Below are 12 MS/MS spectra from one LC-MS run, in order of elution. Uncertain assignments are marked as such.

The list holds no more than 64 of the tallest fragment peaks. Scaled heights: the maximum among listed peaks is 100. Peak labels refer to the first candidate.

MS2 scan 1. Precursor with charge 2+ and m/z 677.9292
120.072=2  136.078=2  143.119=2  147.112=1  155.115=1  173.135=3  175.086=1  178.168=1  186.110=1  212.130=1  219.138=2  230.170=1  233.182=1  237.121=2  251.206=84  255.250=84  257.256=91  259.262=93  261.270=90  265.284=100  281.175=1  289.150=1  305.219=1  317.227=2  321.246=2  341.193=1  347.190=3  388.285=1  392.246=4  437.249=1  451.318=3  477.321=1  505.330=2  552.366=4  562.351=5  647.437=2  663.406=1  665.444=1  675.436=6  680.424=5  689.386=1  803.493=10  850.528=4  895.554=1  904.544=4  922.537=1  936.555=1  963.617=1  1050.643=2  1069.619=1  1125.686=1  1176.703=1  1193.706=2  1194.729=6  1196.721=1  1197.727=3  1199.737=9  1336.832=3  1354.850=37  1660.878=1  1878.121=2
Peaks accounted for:
y1 +K(+304.21)	451.318
y2 +T	552.366
y3 +Q	680.424
y5 +GL	850.528
y6 +L	963.617
b1 +(+304.21)-S	392.246
b2 +L	505.330
b3 +G	562.351
b4 +L	675.436
b5 +Q	803.493
b6 +T	904.544
y3-NH3	663.406
a4	647.437
p	1354.850
Ranking:
1. (+304.21)-SLGLQTK(+304.21) | good, 90%

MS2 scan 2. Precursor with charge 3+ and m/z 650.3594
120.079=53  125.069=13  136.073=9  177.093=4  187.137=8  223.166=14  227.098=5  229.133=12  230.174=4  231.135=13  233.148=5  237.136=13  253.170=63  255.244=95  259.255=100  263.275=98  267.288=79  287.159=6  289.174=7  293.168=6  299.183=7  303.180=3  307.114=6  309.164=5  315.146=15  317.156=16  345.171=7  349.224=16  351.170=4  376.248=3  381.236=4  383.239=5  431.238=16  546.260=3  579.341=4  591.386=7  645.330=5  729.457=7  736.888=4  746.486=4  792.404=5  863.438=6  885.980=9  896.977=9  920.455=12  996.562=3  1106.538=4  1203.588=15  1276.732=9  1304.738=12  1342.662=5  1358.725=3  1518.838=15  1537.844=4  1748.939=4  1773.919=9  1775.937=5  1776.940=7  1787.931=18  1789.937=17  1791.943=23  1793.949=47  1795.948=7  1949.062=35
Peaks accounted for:
y2 +QR	303.180
y3 +Q	431.238
y4 +D	546.260
y5 +V	645.330
y6 +F	792.404
y7 +A	863.438
y8 +G	920.455
y9 +W	1106.538
y10 +P	1203.588
y12 2+ +IR	736.888
b1 +(+304.21)-A	376.248
b4 +TIR	746.486
b8 2+	579.341
b9 +F	1304.738
b11 +VD	1518.838
y11-NH3	1342.662
b4-NH3	729.457
p	1949.062
imm. F	120.079
Ranking:
1. (+304.21)-ATIRPWGAFVDQQR | firm, 99%

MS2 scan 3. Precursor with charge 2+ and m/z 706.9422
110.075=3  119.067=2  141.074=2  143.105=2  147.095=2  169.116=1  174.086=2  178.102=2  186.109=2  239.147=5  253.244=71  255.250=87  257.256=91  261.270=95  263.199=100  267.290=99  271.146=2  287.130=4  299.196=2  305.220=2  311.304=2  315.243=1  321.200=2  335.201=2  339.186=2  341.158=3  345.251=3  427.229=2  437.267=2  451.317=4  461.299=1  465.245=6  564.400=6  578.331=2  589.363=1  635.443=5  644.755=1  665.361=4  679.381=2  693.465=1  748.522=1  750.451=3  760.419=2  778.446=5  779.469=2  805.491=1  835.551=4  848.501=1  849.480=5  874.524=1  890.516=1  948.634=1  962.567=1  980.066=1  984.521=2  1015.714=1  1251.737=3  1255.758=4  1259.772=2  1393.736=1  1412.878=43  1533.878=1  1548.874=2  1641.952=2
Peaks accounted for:
y1 +K(+304.21)	451.317
y2 +L	564.400
y3 +A	635.443
y4 +I	748.522
y5 +S	835.551
y6 +I	948.634
b1 +(+304.21)-C(+57.02)	465.245
b2 +I	578.331
b3 +S	665.361
b4 +I	778.446
b5 +A	849.480
b6 +L	962.567
a4	750.451
p	1412.878
Ranking:
1. (+304.21)-C(+57.02)ISIALK(+304.21) | good, 90%

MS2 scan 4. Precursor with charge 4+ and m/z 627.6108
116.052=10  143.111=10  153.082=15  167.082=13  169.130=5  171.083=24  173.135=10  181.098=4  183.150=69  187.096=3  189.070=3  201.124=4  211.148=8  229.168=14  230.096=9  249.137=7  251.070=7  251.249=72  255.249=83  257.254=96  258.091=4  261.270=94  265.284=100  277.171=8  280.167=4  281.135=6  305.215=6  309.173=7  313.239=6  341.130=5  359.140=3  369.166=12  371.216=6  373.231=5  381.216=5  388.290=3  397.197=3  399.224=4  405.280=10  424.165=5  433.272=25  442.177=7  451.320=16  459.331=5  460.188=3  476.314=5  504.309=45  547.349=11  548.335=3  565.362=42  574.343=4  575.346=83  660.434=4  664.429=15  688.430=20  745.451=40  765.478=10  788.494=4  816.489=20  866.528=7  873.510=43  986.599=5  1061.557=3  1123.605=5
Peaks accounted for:
y1 +K(+304.21)	451.320
y2 +N	565.362
y3 +V	664.429
y4 +T	765.478
y5 +T	866.528
y7 +PC(+57.02)	1123.605
b1 +(+304.21)-Q	433.272
b2 +A	504.309
b3 +A	575.346
b4 +L	688.430
b5 +G	745.451
b6 +A	816.489
b7 +G	873.510
b8 +L	986.599
y2-NH3	548.335
a1	405.280
a2	476.314
a3	547.349
a4	660.434
a6	788.494
internal TPC(+57.02)-H2O	341.130
internal TPC(+57.02)	359.140
internal PIST	399.224
internal TPC(+57.02)T	460.188
tag ion	305.215
Ranking:
1. (+304.21)-QAALGAGLPISTPC(+57.02)TTVNK(+304.21) | firm, 99%

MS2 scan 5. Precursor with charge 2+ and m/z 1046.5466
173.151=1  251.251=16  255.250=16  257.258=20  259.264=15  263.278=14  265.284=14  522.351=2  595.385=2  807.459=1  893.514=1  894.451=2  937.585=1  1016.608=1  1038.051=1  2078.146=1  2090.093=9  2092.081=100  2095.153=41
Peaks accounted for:
y2 +AK(+304.21)	522.351
p-NH3 2+	1038.051
p	2092.081
Ranking:
1. (+304.21)-FTC(+57.02)AC(+57.02)PDGMLLAK(+304.21) | tentative, 60%

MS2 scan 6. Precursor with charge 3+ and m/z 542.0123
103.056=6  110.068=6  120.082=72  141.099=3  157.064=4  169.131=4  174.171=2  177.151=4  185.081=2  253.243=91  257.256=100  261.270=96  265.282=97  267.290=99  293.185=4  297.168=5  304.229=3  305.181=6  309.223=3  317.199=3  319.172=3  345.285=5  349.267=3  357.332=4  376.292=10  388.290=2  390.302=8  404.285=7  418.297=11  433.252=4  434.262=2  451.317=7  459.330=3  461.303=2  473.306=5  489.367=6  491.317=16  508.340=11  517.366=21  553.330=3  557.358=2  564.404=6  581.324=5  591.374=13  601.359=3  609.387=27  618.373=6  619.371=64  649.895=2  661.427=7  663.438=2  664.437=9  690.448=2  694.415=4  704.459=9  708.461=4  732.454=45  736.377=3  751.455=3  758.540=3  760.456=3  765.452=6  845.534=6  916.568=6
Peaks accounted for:
y1 +K(+304.21)	451.317
y2 +G	508.340
y3 +T	609.387
y4 +V	708.461
b1 +(+304.21)-V	404.285
b2 +S	491.317
b3 +Q	619.371
b4 +L	732.454
b5 +L	845.534
b6 +A	916.568
y4-H2O	690.448
b2-H2O	473.306
b3-H2O	601.359
a1	376.292
a3	591.374
a4	704.459
Ranking:
1. (+304.21)-VSQLLAVTGK(+304.21) | firm, 99%

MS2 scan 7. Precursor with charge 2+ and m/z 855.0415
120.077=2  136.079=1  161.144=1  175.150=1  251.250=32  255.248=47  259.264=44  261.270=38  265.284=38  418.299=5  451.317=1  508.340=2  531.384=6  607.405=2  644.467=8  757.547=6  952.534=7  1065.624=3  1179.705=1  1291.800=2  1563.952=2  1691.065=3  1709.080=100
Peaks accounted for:
y1 +K(+304.21)	451.317
y2 +G	508.340
y3 +V	607.405
y7	952.534
y8 +I	1065.624
y10 +LI	1291.800
b1 +(+304.21)-L	418.299
b2 +L	531.384
b3 +I	644.467
b4 +I	757.547
p	1709.080
Ranking:
1. (+304.21)-LLIIGNSSVGK(+304.21) | tentative, 50%
2. (+304.21)-LLLIGNSSVGK(+304.21) | speculative, 20%
3. (+304.21)-ILIIGNSSVGK(+304.21) | speculative, 20%
Mass alone cannot separate the I and L versions.

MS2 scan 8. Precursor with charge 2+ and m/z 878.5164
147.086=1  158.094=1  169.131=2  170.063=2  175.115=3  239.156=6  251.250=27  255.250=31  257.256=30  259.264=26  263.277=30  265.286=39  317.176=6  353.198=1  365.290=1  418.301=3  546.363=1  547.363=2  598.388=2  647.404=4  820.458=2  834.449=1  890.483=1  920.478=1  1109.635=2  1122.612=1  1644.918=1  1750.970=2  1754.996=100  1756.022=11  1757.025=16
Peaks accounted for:
y2 +FK(+304.21)	598.388
y6	1109.635
b1 +(+304.21)-L	418.301
b2 +Q	546.363
b3 +T	647.404
Ranking:
1. (+304.21)-LQTPVWEFK(+304.21) | good, 90%

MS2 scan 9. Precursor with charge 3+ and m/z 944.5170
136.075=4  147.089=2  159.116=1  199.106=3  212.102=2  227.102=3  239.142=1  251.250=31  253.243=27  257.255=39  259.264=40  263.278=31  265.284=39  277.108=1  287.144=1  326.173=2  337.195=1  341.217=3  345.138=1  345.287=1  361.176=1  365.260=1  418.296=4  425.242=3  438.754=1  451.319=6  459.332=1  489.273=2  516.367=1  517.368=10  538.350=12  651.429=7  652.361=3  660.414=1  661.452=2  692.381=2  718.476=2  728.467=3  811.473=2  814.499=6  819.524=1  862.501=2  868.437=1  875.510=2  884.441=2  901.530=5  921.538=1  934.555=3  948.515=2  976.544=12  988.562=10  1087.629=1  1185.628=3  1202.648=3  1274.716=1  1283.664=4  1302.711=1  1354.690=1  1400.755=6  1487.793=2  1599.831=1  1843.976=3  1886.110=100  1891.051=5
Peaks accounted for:
y1 +K(+304.21)	451.319
y2 +S	538.350
y3 +L	651.429
y4 +Y	814.499
y5 +S	901.530
y6 +S	988.562
y7 +V	1087.629
b1 +(+304.21)-L	418.296
b2 +V	517.368
b4 +PN	728.467
b5 +M(+15.99)	875.510
b6 +T	976.544
b8 +PE	1202.648
b10 +VV	1400.755
b11 +S	1487.793
b14 +EQV	1843.976
b8-NH3	1185.628
b12-NH3	1599.831
internal PEV	326.173
internal SEQ	345.138
internal PEVV	425.242
imm. Y	136.075
Ranking:
1. (+304.21)-LVPNM(+15.99)TPEVVSEQVSSYLSK(+304.21) | firm, 99%
Probable co-eluting peptide: (+304.21)-IIEAMGFTGPLK(+304.21) (2+, m/z 943.06): y3 661.452, y4 718.476, y5 819.524, b5 862.501

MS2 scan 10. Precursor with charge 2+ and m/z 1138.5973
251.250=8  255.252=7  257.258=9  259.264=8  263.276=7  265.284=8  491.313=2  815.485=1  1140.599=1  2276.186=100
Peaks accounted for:
b2 +(+304.21)-VS	491.313
b5 +PNL	815.485
p	2276.186
Ranking:
1. (+304.21)-VSPNLPC(+57.02)IVQEGAMVMAR | tentative, 60%

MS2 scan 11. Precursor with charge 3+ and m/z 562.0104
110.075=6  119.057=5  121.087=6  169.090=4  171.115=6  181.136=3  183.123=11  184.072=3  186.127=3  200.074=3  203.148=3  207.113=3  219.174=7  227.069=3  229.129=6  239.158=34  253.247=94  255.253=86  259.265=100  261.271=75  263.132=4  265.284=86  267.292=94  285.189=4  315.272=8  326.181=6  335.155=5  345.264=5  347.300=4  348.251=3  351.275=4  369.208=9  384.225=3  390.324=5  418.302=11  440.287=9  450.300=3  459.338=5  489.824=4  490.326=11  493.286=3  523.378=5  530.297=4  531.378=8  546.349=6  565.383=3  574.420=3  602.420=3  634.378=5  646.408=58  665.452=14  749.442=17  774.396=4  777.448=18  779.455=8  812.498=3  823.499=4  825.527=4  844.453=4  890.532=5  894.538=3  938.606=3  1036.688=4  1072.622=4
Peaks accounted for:
y3 +TLK(+304.21)	665.452
b1 +(+304.21)-L	418.302
b2 +L	531.378
b3 +D	646.408
b4 +M	777.448
b5 +I	890.532
Ranking:
1. (+304.21)-LLDMIETLK(+304.21) | good, 90%

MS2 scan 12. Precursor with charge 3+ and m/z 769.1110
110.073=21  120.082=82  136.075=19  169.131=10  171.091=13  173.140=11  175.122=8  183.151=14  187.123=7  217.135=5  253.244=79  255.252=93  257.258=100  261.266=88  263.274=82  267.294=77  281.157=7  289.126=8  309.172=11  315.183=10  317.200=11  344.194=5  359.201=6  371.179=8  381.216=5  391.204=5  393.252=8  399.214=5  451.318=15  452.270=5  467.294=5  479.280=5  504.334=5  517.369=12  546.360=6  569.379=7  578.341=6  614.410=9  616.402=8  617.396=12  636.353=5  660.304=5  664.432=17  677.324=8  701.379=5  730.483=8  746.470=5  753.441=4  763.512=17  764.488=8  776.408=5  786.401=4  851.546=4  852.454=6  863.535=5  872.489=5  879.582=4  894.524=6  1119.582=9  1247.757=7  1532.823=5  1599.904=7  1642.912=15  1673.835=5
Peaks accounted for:
y1 +R	175.122
y5	677.324
y6 +V	776.408
y9 +PFV	1119.582
b2 +(+304.21)-QL	546.360
b3 +A	617.396
b4 +I	730.483
y5-NH3	660.304
imm. F	120.082
Ranking:
1. (+304.21)-QLAILTELPFVVPFEER | good, 90%

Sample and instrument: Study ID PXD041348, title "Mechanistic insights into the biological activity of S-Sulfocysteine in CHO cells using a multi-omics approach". Organism of origin: Cricetulus griseus. The sample: run type: fraction series; strain: CHO-K1 GS; material: cells; extract: tryptic peptides, high pH reversed-phase fraction; fraction: fraction 4. The proteins underwent trypsin digestion. What were the spectra measured on? timsTOF Pro.